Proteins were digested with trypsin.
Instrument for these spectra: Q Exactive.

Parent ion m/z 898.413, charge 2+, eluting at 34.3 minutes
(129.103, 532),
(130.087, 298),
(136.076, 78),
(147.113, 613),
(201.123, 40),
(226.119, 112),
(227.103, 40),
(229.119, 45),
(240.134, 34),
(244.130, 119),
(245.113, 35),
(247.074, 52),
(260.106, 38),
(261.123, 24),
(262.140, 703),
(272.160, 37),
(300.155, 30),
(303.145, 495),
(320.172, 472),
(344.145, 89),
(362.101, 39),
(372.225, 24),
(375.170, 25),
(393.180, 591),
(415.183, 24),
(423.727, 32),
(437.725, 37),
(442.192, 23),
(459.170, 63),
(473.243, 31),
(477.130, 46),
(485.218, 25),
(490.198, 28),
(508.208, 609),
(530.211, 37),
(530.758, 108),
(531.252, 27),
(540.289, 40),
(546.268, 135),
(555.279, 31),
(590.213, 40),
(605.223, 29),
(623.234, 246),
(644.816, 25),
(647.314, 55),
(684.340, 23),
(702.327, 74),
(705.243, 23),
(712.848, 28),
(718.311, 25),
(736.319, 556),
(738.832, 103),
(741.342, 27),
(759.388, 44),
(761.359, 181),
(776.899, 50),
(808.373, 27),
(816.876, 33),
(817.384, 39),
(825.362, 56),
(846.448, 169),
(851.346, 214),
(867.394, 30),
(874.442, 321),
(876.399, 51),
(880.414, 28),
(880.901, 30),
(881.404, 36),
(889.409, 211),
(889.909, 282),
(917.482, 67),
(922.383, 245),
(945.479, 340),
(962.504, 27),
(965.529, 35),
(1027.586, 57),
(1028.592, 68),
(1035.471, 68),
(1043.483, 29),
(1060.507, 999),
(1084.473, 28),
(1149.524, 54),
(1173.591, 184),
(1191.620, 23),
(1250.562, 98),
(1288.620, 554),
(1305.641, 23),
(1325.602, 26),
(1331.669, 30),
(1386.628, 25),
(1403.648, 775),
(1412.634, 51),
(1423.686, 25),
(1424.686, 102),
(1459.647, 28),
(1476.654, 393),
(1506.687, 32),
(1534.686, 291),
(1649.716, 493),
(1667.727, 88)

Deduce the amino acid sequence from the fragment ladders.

Given a precursor m/z of 898.413 and a charge of 2+, the neutral mass equals 1794.811 Da.

Starting from water plus a proton (19.018), the y series reads from the C-terminus:
y1 147.113: +128.095 = K
y2 262.140: +115.027 = D
y3 393.180: +131.040 = M
y4 508.208: +115.028 = D
y5 623.234: +115.026 = D
y6 736.319: +113.085 = L/I
y7 851.346: +115.027 = D
y8 922.383: +71.037 = A
y9 1035.471: +113.088 = L/I
y11 1250.562: +215.091 = a gap consistent with N + T, or Q + S
y13 1476.654: +226.092 = a gap consistent with E + P
Subtracting the last y ion from MH+: 319.16 = a gap consistent with R + Y

The b-ion series, read from the N-terminus, with a start of 1.007 (one proton):
b2 320.172: +319.165 = a gap consistent with R + Y
b4 546.268: +226.096 = a gap consistent with E + P
b5 647.314: +101.046 = T
b6 761.359: +114.045 = N
b7 874.442: +113.083 = L/I
b8 945.479: +71.037 = A
b9 1060.507: +115.028 = D
b10 1173.591: +113.084 = L/I
b11 1288.620: +115.029 = D
b12 1403.648: +115.028 = D
b13 1534.686: +131.038 = M
b14 1649.716: +115.030 = D
Difference between MH+ less water and the last b ion: 128.09 = K

These singly charged ions give only part of the sequence: [gap 319.165][gap 226.096]TNLADLDDMDK. Mass does not tell L from I, so L stands for either.

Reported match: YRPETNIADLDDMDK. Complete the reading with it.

YR weighs 319.164, for the gap of 319.165.
PE weighs 226.095, for the gap of 226.096.
Whole peptide: calculated 1794.809 Da, measured 1794.811.

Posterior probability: 99%
Peak identities:
  147.113 y1
  262.140 y2
  393.180 y3
  508.208 y4
  623.234 y5
  736.319 y6
  851.346 y7
  922.383 y8
  1035.471 y9
  1250.562 y11
  1476.654 y13
  738.832 y13^2
  816.876 y14^2
  320.172 b2
  546.268 b4
  647.314 b5
  761.359 b6
  874.442 b7
  437.725 b7^2
  945.479 b8
  473.243 b8^2
  1060.507 b9
  530.758 b9^2
  1173.591 b10
  1288.620 b11
  644.816 b11^2
  1403.648 b12
  702.327 b12^2
  1534.686 b13
  1649.716 b14
  825.362 b14^2
  129.103 y1-H2O
  130.087 y1-NH3
  244.130 y2-H2O
  245.113 y2-NH3
  375.170 y3-H2O
  490.198 y4-H2O
  605.223 y5-H2O
  718.311 y6-H2O
  808.373 y14-NH3^2
  303.145 b2-NH3
  1043.483 b9-NH3
  1386.628 b12-NH3
  846.448 a7
  917.482 a8
  1506.687 a13
  889.409 parent-H2O^2
  201.123 internal DL-CO
  227.103 internal PE
  229.119 internal DL
  247.074 internal DM
  300.155 internal IAD
  344.145 internal DLD
  362.101 internal DDM
  415.183 internal ADLD
  442.192 internal PETN
  459.170 internal DLDD
  477.130 internal DDMD
  555.279 internal PETNI
  136.076 Imm-Y
  531.252 b9^2 isotope
  817.384 y14^2 isotope
  889.909 parent-H2O^2 isotope